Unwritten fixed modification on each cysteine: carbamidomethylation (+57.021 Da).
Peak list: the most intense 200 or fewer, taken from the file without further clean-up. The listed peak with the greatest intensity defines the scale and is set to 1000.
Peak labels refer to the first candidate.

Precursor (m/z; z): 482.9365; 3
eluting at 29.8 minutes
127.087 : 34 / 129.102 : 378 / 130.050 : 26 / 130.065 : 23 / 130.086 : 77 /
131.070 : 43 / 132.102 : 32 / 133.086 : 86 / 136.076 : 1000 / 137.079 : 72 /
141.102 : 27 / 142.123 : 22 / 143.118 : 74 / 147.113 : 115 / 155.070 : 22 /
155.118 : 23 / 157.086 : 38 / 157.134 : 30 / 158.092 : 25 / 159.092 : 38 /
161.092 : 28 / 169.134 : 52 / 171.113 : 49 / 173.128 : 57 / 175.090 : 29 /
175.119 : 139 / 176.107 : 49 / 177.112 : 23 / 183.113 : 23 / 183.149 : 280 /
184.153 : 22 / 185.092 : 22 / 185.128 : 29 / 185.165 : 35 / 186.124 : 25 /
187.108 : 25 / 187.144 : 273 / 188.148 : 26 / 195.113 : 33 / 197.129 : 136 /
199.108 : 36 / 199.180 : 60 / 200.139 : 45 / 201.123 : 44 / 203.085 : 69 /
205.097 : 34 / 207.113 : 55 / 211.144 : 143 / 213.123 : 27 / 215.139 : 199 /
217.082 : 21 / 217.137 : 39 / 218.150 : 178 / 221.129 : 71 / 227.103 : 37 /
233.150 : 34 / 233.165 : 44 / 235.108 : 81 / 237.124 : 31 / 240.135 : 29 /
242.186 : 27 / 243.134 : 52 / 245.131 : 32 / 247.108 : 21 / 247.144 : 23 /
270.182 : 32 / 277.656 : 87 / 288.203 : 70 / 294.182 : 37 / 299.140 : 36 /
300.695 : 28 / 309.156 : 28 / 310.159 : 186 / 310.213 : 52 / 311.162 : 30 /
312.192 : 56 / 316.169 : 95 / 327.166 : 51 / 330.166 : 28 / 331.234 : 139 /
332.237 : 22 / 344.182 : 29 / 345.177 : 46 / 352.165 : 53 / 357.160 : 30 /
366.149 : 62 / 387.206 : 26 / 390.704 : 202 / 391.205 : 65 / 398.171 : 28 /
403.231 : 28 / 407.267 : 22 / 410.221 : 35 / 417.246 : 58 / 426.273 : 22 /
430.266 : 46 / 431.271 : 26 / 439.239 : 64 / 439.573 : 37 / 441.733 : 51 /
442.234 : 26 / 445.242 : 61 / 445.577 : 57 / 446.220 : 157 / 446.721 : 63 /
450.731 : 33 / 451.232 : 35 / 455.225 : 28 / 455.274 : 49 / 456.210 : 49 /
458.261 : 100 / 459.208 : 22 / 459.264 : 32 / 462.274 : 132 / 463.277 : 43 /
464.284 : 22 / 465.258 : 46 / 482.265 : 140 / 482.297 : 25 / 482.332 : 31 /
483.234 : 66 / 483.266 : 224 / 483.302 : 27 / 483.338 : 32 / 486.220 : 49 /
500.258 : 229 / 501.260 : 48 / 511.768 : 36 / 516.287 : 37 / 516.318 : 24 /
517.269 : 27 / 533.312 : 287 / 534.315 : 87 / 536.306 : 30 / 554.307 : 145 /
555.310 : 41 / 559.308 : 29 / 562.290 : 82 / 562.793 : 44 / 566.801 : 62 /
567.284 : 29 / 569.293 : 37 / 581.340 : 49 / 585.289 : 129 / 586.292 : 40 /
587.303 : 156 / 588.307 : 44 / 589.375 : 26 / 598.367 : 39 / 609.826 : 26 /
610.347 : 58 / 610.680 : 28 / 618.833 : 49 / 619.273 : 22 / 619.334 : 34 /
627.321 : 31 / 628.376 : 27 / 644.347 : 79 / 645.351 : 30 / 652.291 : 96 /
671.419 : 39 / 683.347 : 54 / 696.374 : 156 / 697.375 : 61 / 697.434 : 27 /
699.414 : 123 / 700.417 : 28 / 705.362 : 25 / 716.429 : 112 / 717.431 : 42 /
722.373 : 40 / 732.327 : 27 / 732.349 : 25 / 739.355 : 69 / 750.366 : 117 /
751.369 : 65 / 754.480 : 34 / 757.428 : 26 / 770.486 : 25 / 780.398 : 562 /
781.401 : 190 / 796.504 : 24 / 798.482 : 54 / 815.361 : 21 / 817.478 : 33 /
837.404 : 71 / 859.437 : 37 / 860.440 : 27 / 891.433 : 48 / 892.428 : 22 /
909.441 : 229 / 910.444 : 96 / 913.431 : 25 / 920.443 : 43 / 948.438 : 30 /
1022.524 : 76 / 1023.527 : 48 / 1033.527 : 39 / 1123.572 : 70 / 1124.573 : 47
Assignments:
y1 +R	175.119
y2 +L	288.203
y3 +E	417.246
y4 +H	554.307
y4++	277.656
y5 +E	683.347
y6 +P	780.398
y6++	390.704
y7 +E	909.441
y7++	455.225
y8 +I	1022.524
y8++	511.768
y9 +T	1123.572
y9++	562.290
y10++ +L	618.833
y11+++ +P	445.242
b2 +LP	211.144
y1-NH3	158.092
y7-H2O	891.433
y7-H2O++	446.220
y10-H2O++	609.826
b4-H2O	407.267
a2	183.149
internal PLT-H2O	294.182
internal PLT	312.192
internal TIE	344.182
a2 isotope	184.153
y6++ isotope	391.205
y11+++ isotope	445.577
y7-H2O++ isotope	446.721
y4 isotope	555.310
y9++ isotope	562.793
y10++ isotope	619.334
y6 isotope	781.401
y7 isotope	910.444
y8 isotope	1023.527
y9 isotope	1124.573
Top candidate: LPLTIEPEHELR (0.99)
Calculated monoisotopic mass: 1445.7878 Da | Mass error: -0.1 ppm | Share of listed intensity explained: 26% | Protein: LD30122p (Vap33, Q9W4N8) | Taxon: Drosophila melanogaster | Observed mass: 1445.788 Da | Peptide ends: one end was not made by the enzyme | Order not fixed by the main ion series: none

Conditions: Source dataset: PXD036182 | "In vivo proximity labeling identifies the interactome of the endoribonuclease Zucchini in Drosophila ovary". The sample derives from Drosophila melanogaster. Sample details: material: ovary; genotype: transgenic Zucchini-TurboID; treatment: bait: Zucchini-TurboID; extract: streptavidin-enriched biotinylated peptides. The proteins had been digested by trypsin. Instrument: Orbitrap Eclipse, HCD.